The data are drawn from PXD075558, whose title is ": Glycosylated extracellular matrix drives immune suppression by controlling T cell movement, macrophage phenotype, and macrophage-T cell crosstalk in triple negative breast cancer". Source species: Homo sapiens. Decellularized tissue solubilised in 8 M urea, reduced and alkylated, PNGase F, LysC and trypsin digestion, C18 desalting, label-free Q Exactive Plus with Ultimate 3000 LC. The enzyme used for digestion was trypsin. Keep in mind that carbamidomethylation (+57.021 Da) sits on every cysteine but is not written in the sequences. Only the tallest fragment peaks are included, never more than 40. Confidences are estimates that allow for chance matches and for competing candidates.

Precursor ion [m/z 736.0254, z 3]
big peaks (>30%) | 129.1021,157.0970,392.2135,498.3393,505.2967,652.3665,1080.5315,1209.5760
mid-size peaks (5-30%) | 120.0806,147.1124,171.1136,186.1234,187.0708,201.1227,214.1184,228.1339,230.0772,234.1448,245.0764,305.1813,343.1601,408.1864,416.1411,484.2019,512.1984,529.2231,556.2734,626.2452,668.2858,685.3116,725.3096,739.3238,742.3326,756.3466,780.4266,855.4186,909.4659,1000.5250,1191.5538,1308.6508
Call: (carb)-LGEDNINVVEGNEQFISASK [35%]; alternatively something unlisted [65%]
Neutral mass: 2205.054 Da
Fragment assignments:
imm F 120.08
a1 129.10
y1 147.11
b1 157.10
a2 186.12
internal GE 187.07
internal IS 201.12
b2 214.12
internal NI 228.13
internal DN 230.08
y2 234.14
internal ED 245.08
y3 305.18
b3 343.16
y4 392.21
internal GEDN 416.14
y5 505.30
y6 652.37
b6-17 668.29
b6 685.31
y7 780.43
y8 909.47
y10 1080.53
y11-18 1191.55
y11 1209.58
y12 1308.65